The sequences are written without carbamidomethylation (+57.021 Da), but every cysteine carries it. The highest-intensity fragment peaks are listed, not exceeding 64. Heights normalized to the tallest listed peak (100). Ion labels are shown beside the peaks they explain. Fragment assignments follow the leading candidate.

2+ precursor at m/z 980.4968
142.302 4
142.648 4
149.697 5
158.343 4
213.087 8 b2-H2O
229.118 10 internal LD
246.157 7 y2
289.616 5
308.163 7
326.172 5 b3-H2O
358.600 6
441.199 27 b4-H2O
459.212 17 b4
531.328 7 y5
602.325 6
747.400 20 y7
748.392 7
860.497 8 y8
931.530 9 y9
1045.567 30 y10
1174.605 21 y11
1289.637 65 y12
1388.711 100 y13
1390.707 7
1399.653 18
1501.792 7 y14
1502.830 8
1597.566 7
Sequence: ETLDIVDENALSEATLAR
Probability: 0.99
Modifications: none; Monoisotopic mass: 1958.9797 Da; Error: -0.3 ppm; Intensity explained: 79%; Bonds covered: 10 of 17; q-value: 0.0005; From protein: Beta-1,4-glucuronyltransferase 1 (LOC113492555, A0A7E5VC41); Observed mass: 1958.979 Da; Order taken from the database: E1-D4, S12-E13, A14-L16, A17-R18

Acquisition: Species in the dataset: Spodoptera frugiperda and Trichoplusia ni. Conditions of this sample: strain: High Five; material: cells; extract: tryptic peptides, high pH reversed-phase prefractionated; method: MaxQuant Andromeda peak list, HCD FTMS. Enzyme used for proteolysis: trypsin. Processing: isotope clusters collapsed and converted to charge 1; other peaks left as measured.